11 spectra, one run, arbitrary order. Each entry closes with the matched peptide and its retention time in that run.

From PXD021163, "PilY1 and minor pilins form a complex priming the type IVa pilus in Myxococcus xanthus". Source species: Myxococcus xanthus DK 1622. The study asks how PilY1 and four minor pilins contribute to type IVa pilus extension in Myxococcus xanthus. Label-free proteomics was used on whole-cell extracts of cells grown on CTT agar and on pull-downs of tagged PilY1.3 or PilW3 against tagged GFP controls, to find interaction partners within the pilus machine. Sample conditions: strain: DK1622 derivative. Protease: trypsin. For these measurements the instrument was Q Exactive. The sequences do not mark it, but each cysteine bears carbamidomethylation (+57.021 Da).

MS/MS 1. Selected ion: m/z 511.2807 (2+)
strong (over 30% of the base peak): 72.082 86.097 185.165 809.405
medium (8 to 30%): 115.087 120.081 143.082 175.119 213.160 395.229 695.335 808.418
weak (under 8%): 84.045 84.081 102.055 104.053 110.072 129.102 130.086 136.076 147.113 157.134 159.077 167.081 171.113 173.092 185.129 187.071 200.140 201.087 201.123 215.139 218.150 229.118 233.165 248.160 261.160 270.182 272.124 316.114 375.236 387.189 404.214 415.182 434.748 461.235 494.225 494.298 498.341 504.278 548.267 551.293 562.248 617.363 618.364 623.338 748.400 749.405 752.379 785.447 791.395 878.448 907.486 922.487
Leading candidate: VLGEEVFTK [0.99]
Fragment annotation:
* 147.113 = y1 +K
* 248.160 = y2 +T
* 395.229 = y3 +F
* 494.298 = y4 +V
* 623.338 = y5 +E
* 752.379 = y6 +E
* 809.405 = y7 +G
* 922.487 = y8 +L
* 213.160 = b2 +VL
* 270.182 = b3 +G
* 129.102 = y1-H2O
* 130.086 = y1-NH3
* 791.395 = y7-H2O
* 185.165 = a2
* 159.077 = internal GE-CO
* 171.113 = internal LG
* 187.071 = internal GE
* 201.123 = internal EV-CO
* 229.118 = internal EV
* 316.114 = internal GEE
* 415.182 = internal GEEV
* 72.082 = imm. V
* 84.045 = imm. E-H2O
* 84.081 = imm. K-NH3
* 86.097 = imm. L/I
* 102.055 = imm. E
* 120.081 = imm. F
Probably mixed in: IVIFSGGEAK, charge 2, m/z 510.79; its peaks: y2 218.150, y4 404.214, y5 461.235, y6 548.267, b6 617.363, y7 695.335, y8 808.418, y9 907.486
tR = 43.9 min

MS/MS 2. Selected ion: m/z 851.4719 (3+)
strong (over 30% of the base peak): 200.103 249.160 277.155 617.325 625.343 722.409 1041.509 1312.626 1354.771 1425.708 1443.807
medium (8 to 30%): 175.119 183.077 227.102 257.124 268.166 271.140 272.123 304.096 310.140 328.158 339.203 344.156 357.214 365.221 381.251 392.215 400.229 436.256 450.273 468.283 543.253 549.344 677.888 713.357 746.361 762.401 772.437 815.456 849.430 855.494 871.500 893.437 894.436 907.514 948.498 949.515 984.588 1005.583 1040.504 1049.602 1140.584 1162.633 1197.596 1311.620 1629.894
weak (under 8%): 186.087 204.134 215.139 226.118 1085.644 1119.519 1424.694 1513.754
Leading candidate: AQAGQSPVALSVPALTIVSHPQPQR [0.99]
Fragment annotation:
* 175.119 = y1 +R
* 400.229 = y3 +PQ
* 625.343 = y5 +PQ
* 762.401 = y6 +H
* 849.430 = y7 +S
* 948.498 = y8 +V
* 1162.633 = y10 +TI
* 1443.807 = y13 +PAL
* 722.409 = y13^2
* 1629.894 = y15 +SV
* 815.456 = y15^2
* 907.514 = y17^2 +AL
* 1005.583 = y19^2 +PV
* 200.103 = b2 +AQ
* 271.140 = b3 +A
* 328.158 = b4 +G
* 543.253 = b6 +QS
* 183.077 = b2-NH3
* 257.124 = internal QAG
* 268.166 = internal PVA
* 344.156 = internal AGQS
* 381.251 = internal PVAL
* 468.283 = internal PVALS
Probably mixed in: YILNGVFFEPQSTGK, charge 2, m/z 850.44; its peaks: y2 204.134, b2 277.155, y4 392.215, y6 617.325, y8 893.437, y9 1040.504
tR = 80.1 min

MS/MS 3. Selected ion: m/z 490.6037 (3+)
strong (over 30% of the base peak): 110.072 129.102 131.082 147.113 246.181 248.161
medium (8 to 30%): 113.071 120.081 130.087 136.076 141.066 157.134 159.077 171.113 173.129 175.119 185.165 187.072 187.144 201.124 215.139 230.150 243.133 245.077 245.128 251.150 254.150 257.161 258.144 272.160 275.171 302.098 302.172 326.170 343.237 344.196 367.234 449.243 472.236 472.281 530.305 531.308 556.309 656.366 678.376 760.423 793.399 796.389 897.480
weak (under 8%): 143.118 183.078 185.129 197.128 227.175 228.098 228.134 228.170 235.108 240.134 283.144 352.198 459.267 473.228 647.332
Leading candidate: GTSITLHLKEDQK [0.99]
Fragment annotation:
* 147.113 = y1 +K
* 275.171 = y2 +Q
* 647.332 = y5 +KED
* 760.423 = y6 +L
* 897.480 = y7 +H
* 449.243 = y7^2
* 556.309 = y9^2 +TL
* 656.366 = y11^2 +SI
* 159.077 = b2 +GT
* 129.102 = y1-H2O
* 130.087 = y1-NH3
* 257.161 = y2-H2O
* 258.144 = y2-NH3
* 141.066 = b2-H2O
* 228.098 = b3-H2O
* 131.082 = a2
* 302.172 = internal TSI
* 352.198 = internal TLH
* 110.072 = imm. H
tR = 27.3 min

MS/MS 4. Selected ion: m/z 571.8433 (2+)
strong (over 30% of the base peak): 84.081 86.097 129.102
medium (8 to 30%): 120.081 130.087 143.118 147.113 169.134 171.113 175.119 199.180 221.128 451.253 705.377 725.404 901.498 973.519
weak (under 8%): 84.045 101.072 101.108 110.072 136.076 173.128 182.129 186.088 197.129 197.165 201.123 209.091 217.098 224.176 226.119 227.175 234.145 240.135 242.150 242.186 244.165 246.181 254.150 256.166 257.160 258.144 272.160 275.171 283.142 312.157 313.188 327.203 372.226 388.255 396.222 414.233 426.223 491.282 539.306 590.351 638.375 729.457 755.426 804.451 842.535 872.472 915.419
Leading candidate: KLPVDVGSLSK [0.99]
Fragment annotation:
* 147.113 = y1 +K
* 234.145 = y2 +S
* 491.282 = y5 +GSL
* 590.351 = y6 +V
* 705.377 = y7 +D
* 804.451 = y8 +V
* 901.498 = y9 +P
* 451.253 = y9^2
* 242.186 = b2 +KL
* 129.102 = y1-H2O
* 130.087 = y1-NH3
* 224.176 = b2-H2O
* 101.108 = a1
* 240.135 = internal GSL-H2O
* 258.144 = internal GSL
* 312.157 = internal PVD
* 84.081 = imm. K-NH3
* 86.097 = imm. L/I
tR = 43.2 min

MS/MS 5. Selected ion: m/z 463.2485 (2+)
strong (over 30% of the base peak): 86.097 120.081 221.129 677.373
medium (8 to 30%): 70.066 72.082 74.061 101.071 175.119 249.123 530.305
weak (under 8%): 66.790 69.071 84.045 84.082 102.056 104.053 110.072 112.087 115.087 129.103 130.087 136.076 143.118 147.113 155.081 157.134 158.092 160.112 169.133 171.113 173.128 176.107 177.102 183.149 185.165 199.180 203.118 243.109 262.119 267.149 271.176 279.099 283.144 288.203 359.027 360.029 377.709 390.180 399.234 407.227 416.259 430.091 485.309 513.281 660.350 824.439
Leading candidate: TFFNQLR [0.99]
Fragment annotation:
* 175.119 = y1 +R
* 288.203 = y2 +L
* 416.259 = y3 +Q
* 530.305 = y4 +N
* 677.373 = y5 +F
* 824.439 = y6 +F
* 249.123 = b2 +TF
* 158.092 = y1-NH3
* 271.176 = y2-NH3
* 399.234 = y3-NH3
* 513.281 = y4-NH3
* 660.350 = y5-NH3
* 74.061 = a1
* 221.129 = a2
* 243.109 = internal NQ
* 262.119 = internal FN
* 390.180 = internal FNQ
* 84.045 = imm. Q-NH3
* 86.097 = imm. L/I
* 101.071 = imm. Q
* 112.087 = imm. R-NH3
* 120.081 = imm. F
tR = 48.5 min

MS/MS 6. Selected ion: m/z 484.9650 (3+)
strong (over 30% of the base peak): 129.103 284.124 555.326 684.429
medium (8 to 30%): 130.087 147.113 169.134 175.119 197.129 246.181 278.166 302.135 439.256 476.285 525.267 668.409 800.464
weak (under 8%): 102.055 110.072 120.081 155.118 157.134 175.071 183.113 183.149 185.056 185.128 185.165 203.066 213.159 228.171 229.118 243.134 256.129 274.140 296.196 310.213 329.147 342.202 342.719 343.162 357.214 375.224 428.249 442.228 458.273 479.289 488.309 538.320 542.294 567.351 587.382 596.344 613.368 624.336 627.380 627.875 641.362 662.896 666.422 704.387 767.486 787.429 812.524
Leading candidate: KALDNVKPVLEVK [0.99]
Fragment annotation:
* 147.113 = y1 +K
* 246.181 = y2 +V
* 375.224 = y3 +E
* 488.309 = y4 +L
* 587.382 = y5 +V
* 684.429 = y6 +P
* 342.719 = y6^2
* 812.524 = y7 +K
* 627.380 = y11^2
* 662.896 = y12^2 +A
* 428.249 = b4
* 542.294 = b5 +N
* 641.362 = b6 +V
* 129.103 = y1-H2O
* 130.087 = y1-NH3
* 228.171 = y2-H2O
* 357.214 = y3-H2O
* 666.422 = y6-H2O
* 183.113 = b2-NH3
* 296.196 = b3-NH3
* 525.267 = b5-NH3
* 624.336 = b6-NH3
* 613.368 = a6
* 479.289 = parent-NH3^3
* 310.213 = internal PVL
* 329.147 = internal DNV
* 342.202 = internal VLE
* 343.162 = internal LDN
* 439.256 = internal PVLE
* 442.228 = internal LDNV
* 538.320 = internal PVLEV
* 102.055 = imm. E
Probably mixed in: DSVLPPSVR, charge 2, m/z 485.27; its peaks: y1 175.119, b2 203.066, b3 302.135, y4 458.273, y5 555.326, y6 668.409
tR = 36.8 min

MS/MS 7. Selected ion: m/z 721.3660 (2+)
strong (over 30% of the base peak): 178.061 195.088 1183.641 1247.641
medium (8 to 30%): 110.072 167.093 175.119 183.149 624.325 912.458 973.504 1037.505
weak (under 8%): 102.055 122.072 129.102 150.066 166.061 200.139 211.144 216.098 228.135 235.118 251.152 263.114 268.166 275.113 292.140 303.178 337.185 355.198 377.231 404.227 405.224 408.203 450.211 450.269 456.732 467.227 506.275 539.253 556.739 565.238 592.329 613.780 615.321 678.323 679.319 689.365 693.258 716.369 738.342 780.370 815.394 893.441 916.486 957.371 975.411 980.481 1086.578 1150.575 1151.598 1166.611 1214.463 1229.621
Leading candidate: GHPIGSLTQM[Oxidation]GTAR [0.99]
Fragment annotation:
* 175.119 = y1 +R
* 404.227 = y4 +GTA
* 679.319 = y6 +QM[Oxidation]
* 780.370 = y7 +T
* 893.441 = y8 +L
* 980.481 = y9 +S
* 1037.505 = y10 +G
* 1247.641 = y12 +PI
* 624.325 = y12^2
* 195.088 = b2 +GH
* 292.140 = b3 +P
* 405.224 = b4 +I
* 716.369 = y7-CH4SO
* 916.486 = y9-CH4SO
* 973.504 = y10-CH4SO
* 1183.641 = y12-CH4SO
* 1229.621 = y12-H2O
* 592.329 = y12-CH4SO^2
* 615.321 = y12-H2O^2
* 167.093 = a2
* 377.231 = a4
* 689.365 = parent-CH4SO^2
* 183.149 = internal PI-CO
* 211.144 = internal PI
* 235.118 = internal HP
* 268.166 = internal PIG
* 355.198 = internal PIGS
* 110.072 = imm. H
tR = 19.1 min

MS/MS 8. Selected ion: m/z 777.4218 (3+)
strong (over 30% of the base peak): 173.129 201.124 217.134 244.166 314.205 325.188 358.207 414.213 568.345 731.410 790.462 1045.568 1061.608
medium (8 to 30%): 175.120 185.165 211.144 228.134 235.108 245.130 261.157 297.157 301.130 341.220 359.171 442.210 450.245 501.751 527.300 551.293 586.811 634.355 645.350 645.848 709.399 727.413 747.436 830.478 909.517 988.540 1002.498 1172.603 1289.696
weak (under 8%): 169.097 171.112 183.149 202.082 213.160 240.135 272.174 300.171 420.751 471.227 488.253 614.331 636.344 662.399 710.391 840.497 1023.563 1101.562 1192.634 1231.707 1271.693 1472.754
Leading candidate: TVLWNLISNPFGGTVYPINPK [0.99]
Fragment annotation:
* 244.166 = y2 +PK
* 358.207 = y3 +N
* 568.345 = y5 +PI
* 731.410 = y6 +Y
* 830.478 = y7 +V
* 988.540 = y9 +GT
* 1045.568 = y10 +G
* 1192.634 = y11 +F
* 1289.696 = y12 +P
* 645.350 = y12^2
* 201.124 = b2 +TV
* 314.205 = b3 +L
* 614.331 = b5 +WN
* 727.413 = b6 +L
* 840.497 = b7 +I
* 636.344 = y12-H2O^2
* 1472.754 = y14-H2O
* 709.399 = b6-H2O
* 710.391 = b6-NH3
* 909.517 = b8-H2O
* 1023.563 = b9-H2O
* 173.129 = a2
* 183.149 = internal PI-CO
* 185.165 = internal VL-CO
* 202.082 = internal SN
* 211.144 = internal PI
* 213.160 = internal VL
* 217.134 = internal PF-CO
* 228.134 = internal NL
* 245.130 = internal PF
* 272.174 = internal LW-CO
* 300.171 = internal LW
* 301.130 = internal WN
* 325.188 = internal PIN
* 341.220 = internal NLI
* 359.171 = internal NPF
* 414.213 = internal LWN
* 488.253 = internal YPIN
* 527.300 = internal LWNL
* 645.848 = y12^2 isotope
Probably mixed in: HLGSPPDGALGVAVGTLGALVFQR, charge 3, m/z 778.10; its peaks: y1 175.120, y3 450.245, y5 662.399, y7 790.462, b11 1002.498, y10 1061.608, b12 1101.562, b13 1172.603
tR = 117.3 min

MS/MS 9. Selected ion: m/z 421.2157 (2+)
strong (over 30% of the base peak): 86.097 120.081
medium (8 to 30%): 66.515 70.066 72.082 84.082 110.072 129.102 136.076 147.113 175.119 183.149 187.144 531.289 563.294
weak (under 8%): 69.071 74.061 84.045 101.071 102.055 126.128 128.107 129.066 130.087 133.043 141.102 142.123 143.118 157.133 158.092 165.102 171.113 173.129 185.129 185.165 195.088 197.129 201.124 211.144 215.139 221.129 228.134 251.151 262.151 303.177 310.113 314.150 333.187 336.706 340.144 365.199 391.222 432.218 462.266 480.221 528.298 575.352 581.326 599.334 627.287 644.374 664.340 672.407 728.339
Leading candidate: ITFM[Oxidation]ASR [0.99]
Fragment annotation:
* 175.119 = y1 +R
* 262.151 = y2 +S
* 333.187 = y3 +A
* 480.221 = y4 +M[Oxidation]
* 627.287 = y5 +F
* 314.150 = y5^2
* 728.339 = y6 +T
* 215.139 = b2 +IT
* 158.092 = y1-NH3
* 563.294 = y5-CH4SO
* 664.340 = y6-CH4SO
* 197.129 = b2-H2O
* 187.144 = a2
* 74.061 = imm. T
* 86.097 = imm. L/I
* 120.081 = imm. F
tR = 25.9 min

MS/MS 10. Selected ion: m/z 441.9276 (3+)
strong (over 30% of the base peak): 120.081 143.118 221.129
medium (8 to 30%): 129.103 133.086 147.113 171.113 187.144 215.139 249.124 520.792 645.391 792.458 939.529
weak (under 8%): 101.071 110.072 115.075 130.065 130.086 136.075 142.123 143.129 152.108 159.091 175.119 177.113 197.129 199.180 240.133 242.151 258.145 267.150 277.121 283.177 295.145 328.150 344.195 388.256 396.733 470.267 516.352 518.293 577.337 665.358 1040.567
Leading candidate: GLITFFEKLQK [0.99]
Fragment annotation:
* 147.113 = y1 +K
* 388.256 = y3 +LQ
* 516.352 = y4 +K
* 645.391 = y5 +E
* 792.458 = y6 +F
* 396.733 = y6^2
* 939.529 = y7 +F
* 470.267 = y7^2
* 1040.567 = y8 +T
* 520.792 = y8^2
* 577.337 = y9^2 +I
* 171.113 = b2 +GL
* 129.103 = y1-H2O
* 130.086 = y1-NH3
* 258.145 = y2-NH3
* 143.118 = a2
* 187.144 = internal IT-CO
* 197.129 = internal IT-H2O
* 215.139 = internal IT
* 221.129 = internal TF-CO
* 242.151 = internal LQ
* 249.124 = internal TF
* 267.150 = internal FF-CO
* 295.145 = internal FF
* 518.293 = internal FEKL
* 101.071 = imm. Q
* 120.081 = imm. F
tR = 82.3 min

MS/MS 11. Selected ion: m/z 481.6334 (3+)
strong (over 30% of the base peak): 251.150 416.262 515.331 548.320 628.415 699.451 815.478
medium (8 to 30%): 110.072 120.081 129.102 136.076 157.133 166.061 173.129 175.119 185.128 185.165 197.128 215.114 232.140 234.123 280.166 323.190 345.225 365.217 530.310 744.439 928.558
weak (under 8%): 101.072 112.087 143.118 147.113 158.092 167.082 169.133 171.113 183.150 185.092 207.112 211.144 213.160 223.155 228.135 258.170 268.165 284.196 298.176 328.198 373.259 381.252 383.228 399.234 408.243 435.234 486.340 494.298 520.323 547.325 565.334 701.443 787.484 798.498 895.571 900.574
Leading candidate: LHPSLPVALVALGR [0.99]
Fragment annotation:
* 175.119 = y1 +R
* 232.140 = y2 +G
* 345.225 = y3 +L
* 416.262 = y4 +A
* 515.331 = y5 +V
* 258.170 = y5^2
* 628.415 = y6 +L
* 699.451 = y7 +A
* 895.571 = y9 +PV
* 251.150 = b2 +LH
* 435.234 = b4 +PS
* 548.320 = b5 +L
* 323.190 = b6^2 +P
* 744.439 = b7 +V
* 815.478 = b8 +A
* 408.243 = b8^2
* 928.558 = b9 +L
* 158.092 = y1-NH3
* 215.114 = y2-NH3
* 328.198 = y3-NH3
* 399.234 = y4-NH3
* 530.310 = b5-H2O
* 223.155 = a2
* 520.323 = a5
* 787.484 = a8
* 143.118 = internal VA-CO
* 157.133 = internal AL-CO
* 167.082 = internal PS-H2O
* 169.133 = internal PV-CO
* 171.113 = internal VA
* 183.150 = internal LP-CO
* 185.092 = internal PS
* 185.128 = internal AL
* 185.165 = internal LV-CO
* 197.128 = internal PV
* 211.144 = internal LP
* 213.160 = internal LV
* 268.165 = internal PVA
* 280.166 = internal PSL-H2O
* 284.196 = internal VAL
* 298.176 = internal PSL
* 381.252 = internal LPVA
* 494.298 = internal PSLPV
* 565.334 = internal PSLPVA
* 110.072 = imm. H
* 112.087 = imm. R-NH3
tR = 81.4 min